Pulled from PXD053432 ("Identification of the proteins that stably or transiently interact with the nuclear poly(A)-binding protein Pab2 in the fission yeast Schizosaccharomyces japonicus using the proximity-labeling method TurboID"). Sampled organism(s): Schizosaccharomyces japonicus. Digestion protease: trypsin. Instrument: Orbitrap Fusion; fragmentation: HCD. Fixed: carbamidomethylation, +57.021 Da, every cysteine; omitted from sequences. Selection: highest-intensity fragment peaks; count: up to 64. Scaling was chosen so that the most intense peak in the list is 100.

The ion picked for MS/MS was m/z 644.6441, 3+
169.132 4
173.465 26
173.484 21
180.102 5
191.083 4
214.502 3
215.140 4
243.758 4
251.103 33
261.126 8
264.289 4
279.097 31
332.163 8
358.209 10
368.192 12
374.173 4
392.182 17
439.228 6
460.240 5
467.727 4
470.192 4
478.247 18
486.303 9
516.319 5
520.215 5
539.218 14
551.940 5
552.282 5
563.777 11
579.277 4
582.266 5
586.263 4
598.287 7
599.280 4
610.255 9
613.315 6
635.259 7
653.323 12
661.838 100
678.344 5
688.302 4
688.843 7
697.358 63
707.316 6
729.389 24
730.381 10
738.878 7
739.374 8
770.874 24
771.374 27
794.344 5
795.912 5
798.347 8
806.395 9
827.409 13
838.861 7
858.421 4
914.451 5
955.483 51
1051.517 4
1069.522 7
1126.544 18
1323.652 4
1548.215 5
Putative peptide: DYLM[Oxidation]APVGNPEGADKPNK (0.99)
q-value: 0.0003; Protein match: Fructose-bisphosphate aldolase (SJAG_01310, B6K0B6); Stretches of unproven order: D1-Y2, P10-E11, G12-D14, P16-K18
Fragment ions:
- 358.209: y3
- 486.303: y4
- 729.389: y7
- 955.483: y9
- 478.247: y9++
- 1069.522: y10
- 1126.544: y11
- 563.777: y11++
- 613.315: y12++
- 661.838: y13++
- 697.358: y14++
- 770.874: y15++
- 827.409: y16++
- 279.097: b2
- 392.182: b3
- 539.218: b4
- 610.255: b5
- 1051.517: y10-H2O
- 653.323: y13-NH3++
- 688.843: y14-NH3++
- 738.878: y15-CH4SO++
- 374.173: b3-H2O
- 251.103: a2
- 261.126: int. LM[Oxidation]
- 332.163: int. LM[Oxidation]A
- 368.192: int. PVGN
- 598.287: int. PEGADK
- 739.374: y15-CH4SO++ iso1
- 771.374: y15++ iso1